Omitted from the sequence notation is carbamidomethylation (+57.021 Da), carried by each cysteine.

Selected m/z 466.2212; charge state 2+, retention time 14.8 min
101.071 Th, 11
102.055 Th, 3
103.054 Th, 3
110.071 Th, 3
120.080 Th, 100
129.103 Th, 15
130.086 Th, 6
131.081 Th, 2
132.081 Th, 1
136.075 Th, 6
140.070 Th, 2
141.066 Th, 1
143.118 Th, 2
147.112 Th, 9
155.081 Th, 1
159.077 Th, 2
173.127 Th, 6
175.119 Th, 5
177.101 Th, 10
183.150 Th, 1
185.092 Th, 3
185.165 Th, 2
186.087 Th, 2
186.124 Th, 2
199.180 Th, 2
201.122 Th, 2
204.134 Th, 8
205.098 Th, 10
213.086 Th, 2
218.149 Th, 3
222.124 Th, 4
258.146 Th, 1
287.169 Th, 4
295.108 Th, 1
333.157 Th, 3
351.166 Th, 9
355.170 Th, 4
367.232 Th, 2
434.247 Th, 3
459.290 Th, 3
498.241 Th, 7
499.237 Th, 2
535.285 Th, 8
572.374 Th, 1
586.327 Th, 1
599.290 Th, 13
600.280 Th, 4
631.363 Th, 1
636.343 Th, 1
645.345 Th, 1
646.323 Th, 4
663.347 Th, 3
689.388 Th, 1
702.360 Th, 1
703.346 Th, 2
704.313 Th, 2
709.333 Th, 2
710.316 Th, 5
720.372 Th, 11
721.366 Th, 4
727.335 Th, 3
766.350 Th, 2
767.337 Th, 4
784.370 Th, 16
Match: FGQTFM[+15.9949]GK
Estimated confidence: very strong
Calculated mass: 930.4269 Da; Matched intensity: 70%; Backbone bonds with an ion: 7 of 7; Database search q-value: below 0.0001
Interpreted peaks:
ion	m/z
y1	147.112
y2	204.134
y3	351.166
y4	498.241
y5	599.290
y6	727.335
y7	784.370
b2	205.098
b3	333.157
y1-H2O	129.103
y1-NH3	130.086
y2-H2O	186.124
y6-CH4SO	663.347
y6-H2O	709.333
y6-NH3	710.316
y6-H2O++	355.170
y7-CH4SO	720.372
y7-H2O	766.350
y7-NH3	767.337
a2	177.101
internal GQ	186.087
Q immonium	101.071
F immonium	120.080

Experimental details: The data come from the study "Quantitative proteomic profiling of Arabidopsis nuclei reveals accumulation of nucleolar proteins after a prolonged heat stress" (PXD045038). The sample derives from Arabidopsis thaliana. The sample: strain: Col-0; material: seedling nuclei; time: 15-day-old seedlings; medium: MS medium with 1% sucrose; extract: nuclear protein extract. Enzyme used for proteolysis: trypsin. Data were collected on Q Exactive Plus.